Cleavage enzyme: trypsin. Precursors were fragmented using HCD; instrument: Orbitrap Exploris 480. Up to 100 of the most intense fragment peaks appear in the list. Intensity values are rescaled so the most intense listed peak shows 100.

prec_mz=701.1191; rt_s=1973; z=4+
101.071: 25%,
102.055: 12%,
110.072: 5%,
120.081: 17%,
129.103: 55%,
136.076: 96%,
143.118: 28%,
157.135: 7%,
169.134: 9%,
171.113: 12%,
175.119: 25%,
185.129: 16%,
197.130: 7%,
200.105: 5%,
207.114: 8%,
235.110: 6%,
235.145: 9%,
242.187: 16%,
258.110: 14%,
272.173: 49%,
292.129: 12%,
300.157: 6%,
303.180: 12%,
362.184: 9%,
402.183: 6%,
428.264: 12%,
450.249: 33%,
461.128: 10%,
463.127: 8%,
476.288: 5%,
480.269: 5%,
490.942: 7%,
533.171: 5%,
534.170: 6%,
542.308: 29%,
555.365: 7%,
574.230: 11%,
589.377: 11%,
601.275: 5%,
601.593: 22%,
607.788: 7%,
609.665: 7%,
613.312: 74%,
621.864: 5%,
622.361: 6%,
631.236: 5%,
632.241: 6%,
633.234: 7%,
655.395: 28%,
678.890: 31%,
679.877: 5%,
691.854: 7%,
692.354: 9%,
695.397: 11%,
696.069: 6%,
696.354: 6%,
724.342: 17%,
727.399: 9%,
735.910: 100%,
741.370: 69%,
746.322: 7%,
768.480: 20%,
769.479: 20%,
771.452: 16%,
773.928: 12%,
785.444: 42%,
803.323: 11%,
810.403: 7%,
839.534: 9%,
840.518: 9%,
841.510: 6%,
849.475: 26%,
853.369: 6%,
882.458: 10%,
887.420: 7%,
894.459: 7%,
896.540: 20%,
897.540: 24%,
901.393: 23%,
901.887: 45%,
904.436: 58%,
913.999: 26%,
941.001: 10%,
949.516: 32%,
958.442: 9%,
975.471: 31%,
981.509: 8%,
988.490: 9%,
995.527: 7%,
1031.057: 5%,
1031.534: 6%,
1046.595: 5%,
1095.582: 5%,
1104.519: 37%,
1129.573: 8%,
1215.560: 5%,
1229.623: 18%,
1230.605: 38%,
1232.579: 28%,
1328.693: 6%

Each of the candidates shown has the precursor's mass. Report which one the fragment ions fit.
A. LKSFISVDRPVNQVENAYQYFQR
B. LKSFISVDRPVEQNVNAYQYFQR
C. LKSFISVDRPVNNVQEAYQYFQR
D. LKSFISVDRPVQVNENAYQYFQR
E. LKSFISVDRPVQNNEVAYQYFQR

C
Matches (b and y ions) = 17 for A, 16 for B, 23 for C, 16 for D and 16 for E.

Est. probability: 99%
Peak identities: 735.910: b13++ | 136.076: Imm-Y | 613.312: y4 | 741.370: y5 | 904.436: y6 | 785.444: b14++ | 1104.519: y8 | 450.249: y3 | 949.516: b17++ | 975.471: y7 | 678.890: b12++ | 1232.579: y9 | 913.999: b16++ | 849.475: b15++ | 101.071: Imm-Q | 175.119: y1 | 724.342: y5-NH3 | 120.081: Imm-F | 242.187: b2 | 258.110: int(QE) | 303.180: y2 | 292.129: int(YQ) | 102.055: Imm-E | 589.377: b5 | 941.001: b17-NH3++ | 169.134: int(PV-CO) | 958.442: y7-NH3 | 727.399: b13-NH3++ | 207.114: int(SF-CO) | 609.665: b16+++ | 197.130: int(PV) | 607.788: y9-H2O++ | 490.942: b13+++ | 622.361: b11++ isotope | 235.110: int(SF) | 621.864: b11++ | 1046.595: b9 | 1031.057: b18++ | 476.288: b4 | 1215.560: y9-NH3